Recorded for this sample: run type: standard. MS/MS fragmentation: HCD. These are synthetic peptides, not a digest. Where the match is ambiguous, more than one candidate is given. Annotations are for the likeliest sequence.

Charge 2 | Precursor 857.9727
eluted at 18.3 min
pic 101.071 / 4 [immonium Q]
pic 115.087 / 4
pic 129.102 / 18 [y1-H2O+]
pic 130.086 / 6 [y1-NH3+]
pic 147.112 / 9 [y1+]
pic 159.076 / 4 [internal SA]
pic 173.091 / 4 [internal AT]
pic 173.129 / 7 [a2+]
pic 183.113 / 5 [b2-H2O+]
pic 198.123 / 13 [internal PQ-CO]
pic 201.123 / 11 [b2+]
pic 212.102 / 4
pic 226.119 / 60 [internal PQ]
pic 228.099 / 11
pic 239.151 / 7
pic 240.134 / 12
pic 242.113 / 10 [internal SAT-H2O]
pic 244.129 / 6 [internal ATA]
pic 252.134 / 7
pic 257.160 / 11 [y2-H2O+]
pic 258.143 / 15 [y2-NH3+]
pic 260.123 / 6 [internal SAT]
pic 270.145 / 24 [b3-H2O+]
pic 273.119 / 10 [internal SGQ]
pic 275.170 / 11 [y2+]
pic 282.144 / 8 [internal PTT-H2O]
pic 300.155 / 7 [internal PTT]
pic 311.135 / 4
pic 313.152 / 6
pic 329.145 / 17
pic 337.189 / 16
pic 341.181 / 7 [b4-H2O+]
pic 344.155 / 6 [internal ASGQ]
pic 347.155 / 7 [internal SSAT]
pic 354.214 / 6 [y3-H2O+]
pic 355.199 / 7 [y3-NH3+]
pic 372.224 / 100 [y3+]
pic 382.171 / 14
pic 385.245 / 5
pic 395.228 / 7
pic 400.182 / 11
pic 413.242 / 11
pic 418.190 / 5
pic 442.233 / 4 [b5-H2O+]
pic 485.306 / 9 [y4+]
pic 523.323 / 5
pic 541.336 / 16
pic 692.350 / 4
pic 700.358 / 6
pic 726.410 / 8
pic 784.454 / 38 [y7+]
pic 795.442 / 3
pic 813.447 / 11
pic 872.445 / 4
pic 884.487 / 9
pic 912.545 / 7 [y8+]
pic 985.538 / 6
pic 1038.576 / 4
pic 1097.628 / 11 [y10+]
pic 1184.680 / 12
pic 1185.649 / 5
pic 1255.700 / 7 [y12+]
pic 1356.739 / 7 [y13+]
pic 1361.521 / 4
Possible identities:
1. ISSATASGQKPTTLPQK	very strong
PTMs: none; Calculated monoisotopic mass: 1713.9261 Da; Bonds covered: 10 of 16